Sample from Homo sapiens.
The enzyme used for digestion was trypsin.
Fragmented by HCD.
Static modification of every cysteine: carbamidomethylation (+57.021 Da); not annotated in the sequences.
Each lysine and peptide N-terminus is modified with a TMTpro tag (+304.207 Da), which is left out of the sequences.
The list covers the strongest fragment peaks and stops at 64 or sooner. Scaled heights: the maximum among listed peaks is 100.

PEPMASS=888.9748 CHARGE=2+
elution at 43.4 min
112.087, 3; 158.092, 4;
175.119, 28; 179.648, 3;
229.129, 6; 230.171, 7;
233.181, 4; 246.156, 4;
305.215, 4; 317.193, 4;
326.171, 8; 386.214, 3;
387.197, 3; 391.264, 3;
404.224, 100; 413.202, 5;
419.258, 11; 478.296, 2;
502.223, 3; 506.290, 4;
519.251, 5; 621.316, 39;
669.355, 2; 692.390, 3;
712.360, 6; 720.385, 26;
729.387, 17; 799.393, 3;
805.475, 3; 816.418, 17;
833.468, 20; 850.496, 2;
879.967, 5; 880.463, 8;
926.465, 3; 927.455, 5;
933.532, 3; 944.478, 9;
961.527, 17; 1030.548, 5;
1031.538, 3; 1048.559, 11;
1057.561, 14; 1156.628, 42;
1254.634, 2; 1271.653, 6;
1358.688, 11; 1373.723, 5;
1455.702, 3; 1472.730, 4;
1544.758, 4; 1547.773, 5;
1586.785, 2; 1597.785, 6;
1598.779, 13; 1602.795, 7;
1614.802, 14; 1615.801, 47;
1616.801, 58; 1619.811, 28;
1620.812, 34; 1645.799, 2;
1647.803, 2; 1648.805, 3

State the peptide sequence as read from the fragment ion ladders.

Precursor (2+) at m/z 888.9748: neutral mass 1775.935 Da.

y ions: C-terminus first, starting mass water plus a proton (19.018):
y1 175.119: +156.101 = R
y2 246.156: +71.037 = A
y3 317.193: +71.037 = A
y4 404.224: +87.031 = S
y5 519.251: +115.027 = D
y7 729.387: +210.136 = possibly L/I + P
y8 816.418: +87.031 = S
y9 944.478: +128.060 = Q
y10 1057.561: +113.083 = L/I
y11 1156.628: +99.067 = V
y12 1271.653: +115.025 = D
y13 1358.688: +87.035 = S
The whole peptide (MH+) lies 418.25 above the last y ion, matching N with the terminal +304.21

For the b series, read from the N-terminus and start from a proton (1.007):
b1 419.258: +418.251 = N with the terminal +304.21
b2 506.290: +87.032 = S
b3 621.316: +115.026 = D
b4 720.385: +99.069 = V
b5 833.468: +113.083 = L/I
b6 961.527: +128.059 = Q
b7 1048.559: +87.032 = S
b? 1373.723: +325.164 = unidentified residues

Reading, N- to C-terminus: NSDVLQS[gap 210.136]DSAAR (unresolved stretches are given as masses). L stands for leucine or isoleucine, which have the same mass.

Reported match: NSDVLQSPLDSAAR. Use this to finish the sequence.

PL accounts for the 210.136 gap (calc. 210.137).
Peptide mass: 1775.934 Da (calculated).

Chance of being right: 0.99
Ion assignments:
mz,ion
112.087,immonium R-NH3
158.092,y1-NH3
175.119,y1
229.129,y2-NH3
246.156,y2
305.215,cleaved tag
317.193,y3
326.171,internal PLD
386.214,y4-H2O
387.197,y4-NH3
391.264,a1
404.224,y4
413.202,internal SPLD
419.258,b1
478.296,a2
502.223,y5-NH3
506.290,b2
519.251,y5
621.316,b3
692.390,a4
712.360,y7-NH3
720.385,b4
729.387,y7
799.393,y8-NH3
805.475,a5
816.418,y8
833.468,b5
879.967,parent-H2O²⁺
880.463,parent-NH3²⁺
926.465,y9-H2O
927.455,y9-NH3
933.532,a6
944.478,y9
961.527,b6
1030.548,b7-H2O
1031.538,b7-NH3
1048.559,b7
1057.561,y10
1156.628,y11
1254.634,y12-NH3
1271.653,y12
1358.688,y13
1373.723,b10